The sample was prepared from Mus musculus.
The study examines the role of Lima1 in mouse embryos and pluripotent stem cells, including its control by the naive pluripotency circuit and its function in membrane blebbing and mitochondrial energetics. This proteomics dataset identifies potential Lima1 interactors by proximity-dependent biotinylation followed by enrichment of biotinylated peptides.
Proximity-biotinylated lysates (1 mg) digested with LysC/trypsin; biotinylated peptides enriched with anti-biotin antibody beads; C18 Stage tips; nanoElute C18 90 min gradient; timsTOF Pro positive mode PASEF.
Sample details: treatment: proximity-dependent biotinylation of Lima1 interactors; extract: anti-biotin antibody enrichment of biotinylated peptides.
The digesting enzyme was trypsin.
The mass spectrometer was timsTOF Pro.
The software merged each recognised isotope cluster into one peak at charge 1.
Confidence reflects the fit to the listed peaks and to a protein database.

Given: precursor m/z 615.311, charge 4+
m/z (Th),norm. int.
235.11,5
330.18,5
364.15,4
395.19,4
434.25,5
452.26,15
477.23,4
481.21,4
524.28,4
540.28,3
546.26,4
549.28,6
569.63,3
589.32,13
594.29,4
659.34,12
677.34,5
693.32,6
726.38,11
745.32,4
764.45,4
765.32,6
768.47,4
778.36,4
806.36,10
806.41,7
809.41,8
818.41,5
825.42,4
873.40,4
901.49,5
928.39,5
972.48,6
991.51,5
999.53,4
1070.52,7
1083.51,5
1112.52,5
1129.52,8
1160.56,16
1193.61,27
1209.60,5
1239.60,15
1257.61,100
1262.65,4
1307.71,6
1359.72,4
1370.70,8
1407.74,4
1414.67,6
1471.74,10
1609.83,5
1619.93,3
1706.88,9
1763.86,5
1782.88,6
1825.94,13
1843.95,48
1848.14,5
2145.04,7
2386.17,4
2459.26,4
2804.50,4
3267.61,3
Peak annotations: {"235.11": "internal SF", "364.15": "internal TDF", "434.25": "y(4)-H2O", "452.26": "y(4)", "477.23": "b(4)", "589.32": "y(5)", "659.34": "b(6)-H2O", "677.34": "b(6)", "726.38": "y(6)", "806.41": "b(7)-H2O", "809.41": "y(7)-CH4SO", "873.40": "y(7)", "972.48": "y(8)", "991.51": "y(17)++", "1070.52": "b(9)-H2O", "1160.56": "y(10)", "1193.61": "y(11)-CH4SO", "1239.60": "y(11)-H2O", "1257.61": "y(11)", "1370.70": "y(12)", "1407.74": "y(13)-CH4SO", "1471.74": "y(13)", "1763.86": "y(15)-H2O"}
Top candidate: LTDFLSFYTLPSTVM(ox)HHPAHK (0.99)
Chemical formula: C114H168N28O31S; Calculated mass: 2457.2151 Da; Bond coverage: 11 of 20; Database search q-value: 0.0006; Species: Mus musculus; Precursor neutral mass: 2457.215 Da; Order not fixed by the main ion series: L1-F4, L5-S6, F7-Y8, S12-T13, P18-K21